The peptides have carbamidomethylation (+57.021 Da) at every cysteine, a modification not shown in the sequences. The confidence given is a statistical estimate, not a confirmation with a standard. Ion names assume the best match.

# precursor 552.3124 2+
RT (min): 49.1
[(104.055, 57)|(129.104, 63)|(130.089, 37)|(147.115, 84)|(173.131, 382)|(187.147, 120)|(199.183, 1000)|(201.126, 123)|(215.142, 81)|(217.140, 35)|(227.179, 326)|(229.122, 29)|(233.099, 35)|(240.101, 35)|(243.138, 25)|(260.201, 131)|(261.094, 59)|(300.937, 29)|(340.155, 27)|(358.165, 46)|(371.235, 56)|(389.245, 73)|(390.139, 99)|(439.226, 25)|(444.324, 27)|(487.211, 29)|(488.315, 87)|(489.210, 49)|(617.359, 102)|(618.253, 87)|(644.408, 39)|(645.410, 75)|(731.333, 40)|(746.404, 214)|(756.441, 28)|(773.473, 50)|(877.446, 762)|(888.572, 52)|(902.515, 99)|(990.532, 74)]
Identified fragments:
m/z 147.115: y1 +K
m/z 260.201: y2 +L
m/z 389.245: y3 +E
m/z 488.315: y4 +V
m/z 617.359: y5 +E
m/z 746.404: y6 +E
m/z 877.446: y7 +M
m/z 439.226: y7++
m/z 990.532: y8 +I
m/z 227.179: b2 +LI
m/z 129.104: y1-H2O
m/z 130.089: y1-NH3
m/z 371.235: y3-H2O
m/z 199.183: a2
m/z 201.126: internal-EV-CO
m/z 215.142: internal-EL-CO
m/z 229.122: internal-EV
m/z 233.099: internal-ME-CO
m/z 243.138: internal-EL
m/z 261.094: internal-ME
m/z 340.155: internal-EEV-H2O
m/z 358.165: internal-EEV
m/z 390.139: internal-MEE
m/z 487.211: internal-EEVE
m/z 489.210: internal-MEEV
m/z 104.055: immonium M
First choice: LIMEEVELK, probability 99%
Mods: none | Precursor mass error: +14.3 ppm | Backbone bonds with an ion: 8 of 8 | Order not fixed by the main ion series: none

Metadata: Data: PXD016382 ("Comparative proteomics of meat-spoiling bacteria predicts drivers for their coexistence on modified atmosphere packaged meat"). Conditions of this sample: material: bacterial cells; medium: meat simulation medium; time: exponential growth phase. Proteins were digested with trypsin. These are HCD spectra acquired on Q Exactive HF-X.